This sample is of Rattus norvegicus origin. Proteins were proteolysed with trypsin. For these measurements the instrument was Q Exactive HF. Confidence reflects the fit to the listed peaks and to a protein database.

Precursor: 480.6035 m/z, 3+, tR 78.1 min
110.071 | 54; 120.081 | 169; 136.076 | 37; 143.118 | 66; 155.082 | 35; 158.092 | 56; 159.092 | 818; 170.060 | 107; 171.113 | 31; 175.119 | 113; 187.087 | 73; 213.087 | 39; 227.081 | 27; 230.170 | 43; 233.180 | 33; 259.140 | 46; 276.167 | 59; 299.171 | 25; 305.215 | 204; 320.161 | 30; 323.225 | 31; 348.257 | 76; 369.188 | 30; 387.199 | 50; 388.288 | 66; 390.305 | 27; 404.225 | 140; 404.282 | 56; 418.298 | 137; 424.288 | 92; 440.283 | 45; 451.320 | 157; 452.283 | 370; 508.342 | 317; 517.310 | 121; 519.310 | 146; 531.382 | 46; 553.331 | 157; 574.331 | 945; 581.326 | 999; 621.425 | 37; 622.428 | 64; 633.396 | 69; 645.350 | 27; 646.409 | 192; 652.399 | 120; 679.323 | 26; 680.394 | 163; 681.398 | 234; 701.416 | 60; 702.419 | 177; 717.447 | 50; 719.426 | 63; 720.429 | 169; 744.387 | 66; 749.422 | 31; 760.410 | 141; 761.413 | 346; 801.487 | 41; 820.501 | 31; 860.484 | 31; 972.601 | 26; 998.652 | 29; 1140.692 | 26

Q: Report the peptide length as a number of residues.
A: Peptide length = 9 residues.

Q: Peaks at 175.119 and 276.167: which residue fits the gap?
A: The residue mass of threonine (T) is 101.048, which matches the gap of 101.048.

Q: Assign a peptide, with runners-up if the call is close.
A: [+304.2071]-FEVWGLQTR
ID confidence: almost certain, 99%

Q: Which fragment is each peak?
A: immonium F at 120.081; internal GL-CO at 143.118; y(1)-NH3 at 158.092; immonium W at 159.092; internal GL at 171.113; y(1) at 175.119; y(2)-NH3 at 259.140; y(2) at 276.167; internal GLQ at 299.171; whole tag at 305.215; y(3)-NH3 at 387.199; y(3) at 404.225; a(1) at 424.288; b(1) at 452.283; y(4) at 517.310; a(2) at 553.331; y(5) at 574.331; b(2) at 581.326; a(3) at 652.399; b(3) at 680.394; y(6) at 760.410